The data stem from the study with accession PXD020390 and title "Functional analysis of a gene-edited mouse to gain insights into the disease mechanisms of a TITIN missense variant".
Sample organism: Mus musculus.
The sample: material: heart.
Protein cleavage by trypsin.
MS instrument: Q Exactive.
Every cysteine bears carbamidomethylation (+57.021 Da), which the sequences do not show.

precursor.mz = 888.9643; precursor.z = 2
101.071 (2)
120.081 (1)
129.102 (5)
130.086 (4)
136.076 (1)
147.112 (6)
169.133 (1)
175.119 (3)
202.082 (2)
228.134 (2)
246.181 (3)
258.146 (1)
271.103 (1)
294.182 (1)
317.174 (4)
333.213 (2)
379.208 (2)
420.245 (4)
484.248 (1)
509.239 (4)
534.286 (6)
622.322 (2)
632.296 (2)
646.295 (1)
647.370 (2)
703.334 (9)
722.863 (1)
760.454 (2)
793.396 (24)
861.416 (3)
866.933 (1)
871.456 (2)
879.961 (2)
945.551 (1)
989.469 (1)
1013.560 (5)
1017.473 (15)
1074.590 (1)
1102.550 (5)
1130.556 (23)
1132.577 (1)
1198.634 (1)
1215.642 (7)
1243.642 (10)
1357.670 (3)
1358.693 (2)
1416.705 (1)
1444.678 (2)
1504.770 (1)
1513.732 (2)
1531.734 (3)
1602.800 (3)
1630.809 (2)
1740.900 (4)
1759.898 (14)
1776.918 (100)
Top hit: RESGTTAWQLINSSVK - almost certain, 99%
PTMs: none; Formula: C76H125N23O26; Monoisotopic mass: 1775.9166 Da; Precursor error: -1.4 ppm; Share of listed intensity explained: 71%; Bond coverage: 9 of 15; Organism: Mus musculus; Stretches of unproven order: R1-T6, W8-Q9
Identified fragments:
101.071 (2) = immonium Q
120.081 (1) = ?
129.102 (5) = y_1-H2O
130.086 (4) = y_1-NH3
136.076 (1) = ?
147.112 (6) = y_1
169.133 (1) = ?
175.119 (3) = ?
202.082 (2) = ?
228.134 (2) = ?
246.181 (3) = y_2
258.146 (1) = ?
271.103 (1) = ?
294.182 (1) = ?
317.174 (4) = ?
333.213 (2) = y_3
379.208 (2) = ?
420.245 (4) = y_4
484.248 (1) = ?
509.239 (4) = b_9²⁺
534.286 (6) = y_5
622.322 (2) = b_11²⁺
632.296 (2) = b_6
646.295 (1) = ?
647.370 (2) = y_6
703.334 (9) = b_7
722.863 (1) = b_13²⁺
760.454 (2) = y_7
793.396 (24) = ?
861.416 (3) = ?
866.933 (1) = ?
871.456 (2) = ?
879.961 (2) = p-H2O²⁺
945.551 (1) = ?
989.469 (1) = ?
1013.560 (5) = ?
1017.473 (15) = b_9
1074.590 (1) = y_9
1102.550 (5) = ?
1130.556 (23) = b_10
1132.577 (1) = ?
1198.634 (1) = ?
1215.642 (7) = a_11
1243.642 (10) = b_11
1357.670 (3) = b_12
1358.693 (2) = ?
1416.705 (1) = ?
1444.678 (2) = ?
1504.770 (1) = ?
1513.732 (2) = b_14-H2O
1531.734 (3) = b_14
1602.800 (3) = y_15-H2O
1630.809 (2) = b_15
1740.900 (4) = ?
1759.898 (14) = ?
1776.918 (100) = p